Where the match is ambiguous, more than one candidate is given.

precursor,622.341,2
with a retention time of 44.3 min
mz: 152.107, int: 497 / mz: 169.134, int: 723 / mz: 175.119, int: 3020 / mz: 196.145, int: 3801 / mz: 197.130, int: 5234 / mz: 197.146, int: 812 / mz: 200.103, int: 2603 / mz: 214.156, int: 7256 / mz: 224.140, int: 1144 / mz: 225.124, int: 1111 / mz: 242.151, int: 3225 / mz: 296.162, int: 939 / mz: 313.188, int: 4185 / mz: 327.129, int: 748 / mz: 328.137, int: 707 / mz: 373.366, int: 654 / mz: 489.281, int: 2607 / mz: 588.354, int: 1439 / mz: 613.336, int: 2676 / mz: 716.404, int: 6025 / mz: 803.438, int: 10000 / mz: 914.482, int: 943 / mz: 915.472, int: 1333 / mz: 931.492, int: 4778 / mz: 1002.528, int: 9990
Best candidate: QLAQSGAVNSLR
ID confidence: near certain, 99%
Could also be: -
Calculated monoisotopic mass: 1242.6680 Da; Explained intensity: 81%; Backbone bonds with an ion: 7 of 11; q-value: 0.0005; Order not fixed by the main ion series: Q1-L2, G6-A7, N9-L11
Peak assignments:
mz: 152.107, int: 497 "unknown" / mz: 169.134, int: 723 "unknown" / mz: 175.119, int: 3020 "y1" / mz: 196.145, int: 3801 "unknown" / mz: 197.130, int: 5234 "unknown" / mz: 197.146, int: 812 "unknown" / mz: 200.103, int: 2603 "int AQ" / mz: 214.156, int: 7256 "a2" / mz: 224.140, int: 1144 "b2-H2O" / mz: 225.124, int: 1111 "b2-NH3" / mz: 242.151, int: 3225 "b2" / mz: 296.162, int: 939 "b3-NH3" / mz: 313.188, int: 4185 "b3" / mz: 327.129, int: 748 "unknown" / mz: 328.137, int: 707 "unknown" / mz: 373.366, int: 654 "unknown" / mz: 489.281, int: 2607 "y4" / mz: 588.354, int: 1439 "y5" / mz: 613.336, int: 2676 "prec-H2O²⁺" / mz: 716.404, int: 6025 "y7" / mz: 803.438, int: 10000 "y8" / mz: 914.482, int: 943 "y9-NH3" / mz: 915.472, int: 1333 "unknown" / mz: 931.492, int: 4778 "y9" / mz: 1002.528, int: 9990 "y10"

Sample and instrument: Protease used: trypsin. The peptides were measured on Q Exactive.